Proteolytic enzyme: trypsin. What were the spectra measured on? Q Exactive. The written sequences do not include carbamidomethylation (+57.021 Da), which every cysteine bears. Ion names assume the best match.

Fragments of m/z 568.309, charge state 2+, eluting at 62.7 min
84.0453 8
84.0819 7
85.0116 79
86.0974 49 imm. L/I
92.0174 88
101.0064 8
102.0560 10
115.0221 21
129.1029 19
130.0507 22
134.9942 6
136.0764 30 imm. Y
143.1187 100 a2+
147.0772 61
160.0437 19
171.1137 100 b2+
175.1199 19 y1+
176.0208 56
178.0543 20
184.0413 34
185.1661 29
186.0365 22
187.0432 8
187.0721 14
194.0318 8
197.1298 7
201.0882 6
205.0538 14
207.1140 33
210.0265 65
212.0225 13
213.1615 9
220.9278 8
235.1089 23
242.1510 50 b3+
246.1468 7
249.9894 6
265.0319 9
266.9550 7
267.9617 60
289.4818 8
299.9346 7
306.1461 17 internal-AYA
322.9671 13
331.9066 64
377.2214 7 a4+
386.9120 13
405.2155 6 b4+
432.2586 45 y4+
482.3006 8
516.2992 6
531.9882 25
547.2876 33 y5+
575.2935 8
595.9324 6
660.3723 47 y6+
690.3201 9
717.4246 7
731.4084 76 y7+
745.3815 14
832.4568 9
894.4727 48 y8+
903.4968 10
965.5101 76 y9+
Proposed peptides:
* AVAYAIDGTVR (firm)
Modifications: none | Elemental formula: C50H82N14O16 | Calculated mass: 1134.6033 Da | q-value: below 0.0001 | Measured neutral mass: 1134.603 Da | Residues whose order the peaks leave open: A1-V2, G8-V10